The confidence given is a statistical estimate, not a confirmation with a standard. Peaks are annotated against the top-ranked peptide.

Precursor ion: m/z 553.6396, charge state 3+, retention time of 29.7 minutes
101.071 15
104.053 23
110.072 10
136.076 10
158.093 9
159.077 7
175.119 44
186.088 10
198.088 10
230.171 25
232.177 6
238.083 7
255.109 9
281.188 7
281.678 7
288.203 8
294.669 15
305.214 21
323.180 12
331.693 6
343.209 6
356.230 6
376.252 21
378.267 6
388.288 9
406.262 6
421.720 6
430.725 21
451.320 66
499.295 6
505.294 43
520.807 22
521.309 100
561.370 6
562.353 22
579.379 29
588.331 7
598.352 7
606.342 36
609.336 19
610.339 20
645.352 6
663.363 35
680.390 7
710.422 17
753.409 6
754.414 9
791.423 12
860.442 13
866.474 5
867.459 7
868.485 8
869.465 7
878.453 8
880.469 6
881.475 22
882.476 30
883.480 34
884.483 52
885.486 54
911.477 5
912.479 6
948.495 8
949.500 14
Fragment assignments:
m/z 451.320: y1 +K(+304.21)
m/z 579.379: y2 +Q
m/z 710.422: y3 +M
m/z 868.485: y5 +SA
m/z 376.252: b1 +(+304.21)-A
m/z 505.294: b2 +E
m/z 606.342: b3 +T
m/z 663.363: b4 +G
m/z 791.423: b5 +Q
m/z 878.453: b6 +S
m/z 949.500: b7 +A
m/z 561.370: y2-H2O
m/z 562.353: y2-NH3
m/z 281.678: y2-NH3++
m/z 588.331: b3-H2O
m/z 645.352: b4-H2O
m/z 860.442: b6-H2O
m/z 101.071: imm Q
m/z 104.053: imm M
m/z 305.214: tag ion
Possible peptides:
1. (+304.21)-AETGQSAMQK(+304.21): 0.99
Elemental formula: C57[13C]14H121N15[15N]4O23S
Calculated mass: 1657.8955 Da
Mass error: +0.9 ppm
Bonds covered: 9 of 9
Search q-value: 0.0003

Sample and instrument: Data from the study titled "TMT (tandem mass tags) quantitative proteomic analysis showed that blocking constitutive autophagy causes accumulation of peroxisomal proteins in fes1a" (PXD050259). organism=Arabidopsis thaliana. Experimental condition: material: seedlings; medium: MS solid medium. Protease: trypsin. Note that the data were acquired on Q Exactive HF with HCD fragmentation.